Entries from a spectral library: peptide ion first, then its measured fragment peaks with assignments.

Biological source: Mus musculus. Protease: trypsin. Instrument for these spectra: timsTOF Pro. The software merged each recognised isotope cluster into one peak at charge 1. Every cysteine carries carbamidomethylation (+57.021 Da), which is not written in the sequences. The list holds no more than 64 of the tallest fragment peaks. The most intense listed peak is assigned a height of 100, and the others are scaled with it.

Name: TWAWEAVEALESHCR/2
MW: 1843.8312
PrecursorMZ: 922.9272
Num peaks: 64
225.099 3 int. SH
258.120 8
260.137 13 a2
275.152 4
288.133 25 b2
316.128 6 int. WE
359.168 41 b3
387.168 11 int. AWE
440.229 3
458.199 19
458.233 7
470.203 7
470.224 3
472.207 15 y3
486.231 5 int. WEAV
489.218 3
517.252 12 a4
545.250 22 b4
557.274 5
559.245 28 y4
586.280 11 y10^2
598.263 5
615.280 4
623.276 3
638.272 4
640.318 5
646.292 6
656.281 11 b5-18
659.320 6
674.297 7 b5
686.314 7
688.279 22 y5
717.328 5
727.321 11 b6-18
739.349 3
743.365 3
745.327 10 b6
746.342 8
799.381 6
801.368 37 y6
844.403 10 b7
855.372 4 y7-17
858.455 3
870.431 3
872.403 54 y7
892.908 4
955.427 3 b8-18
1000.472 4
1001.448 100 y8
1100.514 56 y9
1153.551 4 y10-18
1171.550 53 y10
1174.543 4
1299.576 4
1300.598 31 y11
1302.590 6
1469.643 6 y12-17
1486.673 27 y12
1539.695 5 y13-18
1557.699 8
1557.720 3 y13
1559.725 5
1842.894 12
1845.834 18
Match probability: 99%